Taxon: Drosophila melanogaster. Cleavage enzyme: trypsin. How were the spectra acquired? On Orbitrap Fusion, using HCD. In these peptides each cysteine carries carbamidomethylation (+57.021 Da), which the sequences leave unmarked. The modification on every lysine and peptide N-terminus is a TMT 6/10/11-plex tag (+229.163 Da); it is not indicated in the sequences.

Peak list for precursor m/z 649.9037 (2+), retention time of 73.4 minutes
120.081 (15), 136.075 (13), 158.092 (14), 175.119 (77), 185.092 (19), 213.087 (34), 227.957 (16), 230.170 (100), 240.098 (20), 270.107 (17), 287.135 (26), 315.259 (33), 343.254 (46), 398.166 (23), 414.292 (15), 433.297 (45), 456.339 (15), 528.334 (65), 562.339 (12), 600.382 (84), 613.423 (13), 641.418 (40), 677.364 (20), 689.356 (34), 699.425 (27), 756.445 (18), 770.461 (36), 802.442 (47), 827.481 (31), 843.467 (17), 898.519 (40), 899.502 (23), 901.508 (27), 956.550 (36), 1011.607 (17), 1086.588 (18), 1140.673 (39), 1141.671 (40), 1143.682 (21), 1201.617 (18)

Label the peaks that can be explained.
{"y1": 175.119, "y6": 600.382, "y8": 843.467, "y9": 956.550, "b1": 343.254, "b2": 456.339, "b4": 699.425, "b5": 756.445, "b6": 827.481, "b7": 898.519, "b8": 1011.607, "y1-NH3": 158.092, "a1": 315.259, "tag ion": 230.170}

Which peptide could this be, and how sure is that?
IIQDGAALLR (secure)